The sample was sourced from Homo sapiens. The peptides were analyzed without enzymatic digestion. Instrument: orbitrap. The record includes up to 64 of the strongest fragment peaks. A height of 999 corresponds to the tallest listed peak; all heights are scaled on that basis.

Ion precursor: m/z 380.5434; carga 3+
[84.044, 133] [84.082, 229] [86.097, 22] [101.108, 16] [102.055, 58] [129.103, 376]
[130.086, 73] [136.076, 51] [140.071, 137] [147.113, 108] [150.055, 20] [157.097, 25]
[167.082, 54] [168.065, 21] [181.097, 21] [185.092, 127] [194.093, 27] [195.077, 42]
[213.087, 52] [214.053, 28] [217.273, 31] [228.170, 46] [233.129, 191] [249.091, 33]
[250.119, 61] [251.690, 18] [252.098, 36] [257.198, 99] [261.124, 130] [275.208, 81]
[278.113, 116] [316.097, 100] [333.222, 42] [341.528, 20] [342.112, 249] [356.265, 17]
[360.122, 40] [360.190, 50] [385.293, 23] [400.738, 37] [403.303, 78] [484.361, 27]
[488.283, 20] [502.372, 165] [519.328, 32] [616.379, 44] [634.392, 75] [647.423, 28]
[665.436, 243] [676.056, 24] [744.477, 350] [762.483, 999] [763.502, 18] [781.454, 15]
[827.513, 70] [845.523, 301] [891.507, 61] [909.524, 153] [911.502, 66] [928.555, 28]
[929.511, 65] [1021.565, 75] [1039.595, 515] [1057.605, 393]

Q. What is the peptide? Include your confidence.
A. ETM(ox)PYVKKK
Posterior probability: 99%

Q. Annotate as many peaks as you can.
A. 84.044 = E-H2O immonium | 84.082 = K-NH3 immonium | 101.108 = K immonium | 102.055 = a1 | 129.103 = y1-H2O | 130.086 = y1-NH3 | 136.076 = Y immonium | 147.113 = y1 | 213.087 = b2-H2O | 251.690 = y4 2+ | 257.198 = y2-H2O | 275.208 = y2 | 333.222 = y5 2+ | 356.265 = int VKK | 360.122 = b3-H2O | 360.190 = int PYV | 385.293 = y3-H2O | 403.303 = y3 | 484.361 = y4-H2O | 502.372 = y4 | 519.328 = int YVKK | 616.379 = int PYVKK | 665.436 = y5 | 762.483 = y6 | 845.523 = y7-CH4SO | 909.524 = y7 | 929.511 = b8-CH4SO

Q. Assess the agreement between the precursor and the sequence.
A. m/z (calc) = 380.5425; error = +2.4 ppm.

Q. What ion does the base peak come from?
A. It is y6 at m/z 762.483: the last 6 residues (PYVKKK), charge 1+.